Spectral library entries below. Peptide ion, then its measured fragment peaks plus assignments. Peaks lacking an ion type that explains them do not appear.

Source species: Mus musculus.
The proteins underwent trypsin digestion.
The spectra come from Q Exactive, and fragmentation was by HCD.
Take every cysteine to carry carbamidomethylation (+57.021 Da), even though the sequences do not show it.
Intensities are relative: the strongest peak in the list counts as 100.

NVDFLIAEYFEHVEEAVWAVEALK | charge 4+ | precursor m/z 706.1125
214.119	29	b2
235.108	18	internal DF-CO
258.126	9	internal WA
260.197	10	y2
263.104	21	internal DF
300.156	18	internal EAV
329.147	28	b3
331.235	18	y3
371.194	11	internal AVEA
376.187	23	internal DFL
400.222	35	y7-NH3 2+
408.737	17	y7 2+
460.277	23	y4
476.216	21	b4
559.347	47	y5
572.278	9	b5-NH3
589.299	31	b5
630.383	83	y6
685.357	10	b6-NH3
702.382	17	b6
816.463	100	y7
915.532	12	y8
960.484	8	y16 2+
1117.072	9	y19 2+
Match confidence: 90%